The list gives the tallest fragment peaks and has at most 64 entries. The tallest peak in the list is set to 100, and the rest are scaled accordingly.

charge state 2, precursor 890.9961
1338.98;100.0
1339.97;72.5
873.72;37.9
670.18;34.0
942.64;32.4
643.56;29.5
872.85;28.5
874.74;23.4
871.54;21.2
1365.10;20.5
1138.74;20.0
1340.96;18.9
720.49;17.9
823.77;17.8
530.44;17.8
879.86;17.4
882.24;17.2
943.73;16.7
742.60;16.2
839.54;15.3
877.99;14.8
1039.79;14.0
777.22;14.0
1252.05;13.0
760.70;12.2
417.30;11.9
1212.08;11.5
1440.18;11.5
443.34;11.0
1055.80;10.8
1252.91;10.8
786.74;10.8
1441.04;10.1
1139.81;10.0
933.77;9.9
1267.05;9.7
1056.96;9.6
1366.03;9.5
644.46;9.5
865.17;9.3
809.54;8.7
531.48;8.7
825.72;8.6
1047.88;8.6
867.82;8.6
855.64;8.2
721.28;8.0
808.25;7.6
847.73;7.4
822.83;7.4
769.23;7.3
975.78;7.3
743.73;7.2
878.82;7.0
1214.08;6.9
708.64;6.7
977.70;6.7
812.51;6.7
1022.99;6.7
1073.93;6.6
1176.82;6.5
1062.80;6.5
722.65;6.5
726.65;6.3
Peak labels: y3 at 417.30, b4 at 443.34, y4 at 530.44, y5 at 643.56, y5 iso1 at 644.46, y12²⁺ at 670.18, b7-H2O at 708.64, y13²⁺ at 720.49, b7 at 726.65, y6 at 742.60, y6 iso1 at 743.73, y14²⁺ at 777.22, b8 at 839.54, y7 at 871.54, p-H2O²⁺ at 882.24, y8 at 942.64, y8 iso1 at 943.73, b10 at 1039.79, y9 at 1055.80, b11 at 1138.74, b11 iso1 at 1139.81, y12 at 1338.98, y12 iso1 at 1339.97, b13 at 1365.10, b13 iso1 at 1366.03
Call: VEITPADIAEVLIQNR 99%
Calculated mass: 1779.9731 Da | Cleavages seen: 10 of 15 | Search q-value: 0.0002 | Source protein: Uncharacterized protein (SELMODRAFT_419965, D8SA50) | Species: Selaginella moellendorffii | Precursor neutral mass: 1779.978 Da | Order not shown by the fragments: V1-E2, P5-D7, Q14-R16

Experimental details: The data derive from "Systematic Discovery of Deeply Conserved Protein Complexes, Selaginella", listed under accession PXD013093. Organism: Selaginella moellendorffii. Digest: trypsin. The instrument in this experiment was Orbitrap Fusion Lumos. Fragments were measured at unit resolution, so match them within 0.5 m/z.